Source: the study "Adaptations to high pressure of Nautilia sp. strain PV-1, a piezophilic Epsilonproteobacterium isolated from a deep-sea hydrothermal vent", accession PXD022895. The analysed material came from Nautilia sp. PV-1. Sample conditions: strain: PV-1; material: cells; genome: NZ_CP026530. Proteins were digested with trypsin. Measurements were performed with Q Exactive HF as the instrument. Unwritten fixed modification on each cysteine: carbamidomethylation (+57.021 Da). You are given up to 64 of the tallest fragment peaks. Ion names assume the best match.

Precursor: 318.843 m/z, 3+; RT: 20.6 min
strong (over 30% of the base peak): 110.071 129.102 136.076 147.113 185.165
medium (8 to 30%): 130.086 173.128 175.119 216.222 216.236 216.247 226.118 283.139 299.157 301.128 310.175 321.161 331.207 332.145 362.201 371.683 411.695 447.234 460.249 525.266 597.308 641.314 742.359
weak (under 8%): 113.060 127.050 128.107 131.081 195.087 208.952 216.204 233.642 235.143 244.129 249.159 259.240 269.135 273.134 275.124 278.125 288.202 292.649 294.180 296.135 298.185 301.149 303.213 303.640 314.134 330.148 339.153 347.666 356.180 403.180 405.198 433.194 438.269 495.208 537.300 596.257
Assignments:
y1: 147.113
y2: 310.175
y3: 447.234
y4^2+: 292.649
y5: 641.314
y5^2+: 321.161
y6: 742.359
y6^2+: 371.683
y1-18: 129.102
y1-17: 130.086
a2: 185.165
int TGH-18: 278.125
int TGH: 296.135
int GHH: 332.145
int TGHH: 433.194
int GHHY: 495.208
imm(H): 110.071
imm(Y): 136.076
Proposed sequence: LVTGHHYK (very strong, 99%)
Theoretical neutral mass: 953.5083 Da
Matched intensity: 53%
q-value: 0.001
Order not shown by the fragments: L1-V2